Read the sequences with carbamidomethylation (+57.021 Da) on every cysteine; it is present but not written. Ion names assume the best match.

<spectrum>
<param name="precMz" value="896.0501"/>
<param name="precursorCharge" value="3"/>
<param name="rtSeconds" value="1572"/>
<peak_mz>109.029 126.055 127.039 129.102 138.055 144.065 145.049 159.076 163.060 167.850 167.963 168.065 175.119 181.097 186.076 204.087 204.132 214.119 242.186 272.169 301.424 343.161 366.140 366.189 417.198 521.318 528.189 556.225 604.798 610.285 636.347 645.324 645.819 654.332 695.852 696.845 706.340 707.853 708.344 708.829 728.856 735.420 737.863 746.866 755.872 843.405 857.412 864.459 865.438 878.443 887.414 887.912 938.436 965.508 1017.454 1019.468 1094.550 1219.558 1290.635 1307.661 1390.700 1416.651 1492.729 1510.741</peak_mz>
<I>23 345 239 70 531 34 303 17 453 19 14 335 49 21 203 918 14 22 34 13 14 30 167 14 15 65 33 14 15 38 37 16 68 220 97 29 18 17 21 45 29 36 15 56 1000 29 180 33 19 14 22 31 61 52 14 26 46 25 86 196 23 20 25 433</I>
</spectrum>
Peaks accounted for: y1 175.119; y4 521.318; y5 636.347; y6 735.420; y7 864.459; y8 965.508; y9 1094.550; y10^2+ 604.798; b2 214.119; b3 343.161; b5-NH3 556.225; oxonium HexNAc fragment 138.055; oxonium HexNAc fragment 144.065; oxonium HexNAc-2H2O 168.065; oxonium HexNAc-H2O 186.076; oxonium HexNAc 204.087; oxonium HexHexNAc 366.140; oxonium Hex2HexNAc 528.189; Y0^2+ 654.332; Y1^2+ 755.872; Y2^2+ 857.412; Y3^2+ 938.436; Y4^2+ 1019.468; Y0 1307.661; Y1 1510.741
Possible peptides:
- VN[+1378.4757]ETEVDFAKR 0.90
Calculated monoisotopic mass: 2685.1274 Da; Mass error: +0.4 ppm; Matched intensity: 67%; Bonds covered: 8 of 10; Protein: Cellular repressor of E1A stimulateds 1 (CREG1, F6XUV6); Residues: 159-169; Species: Equus caballus; Measured neutral mass: 2685.128 Da; Residues whose order the peaks leave open: F8-K10

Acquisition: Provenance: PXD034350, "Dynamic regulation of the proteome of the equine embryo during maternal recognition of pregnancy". The sample was taken from Equus caballus. Proteins were proteolysed with trypsin. Acquisition: HCD on Q Exactive HF.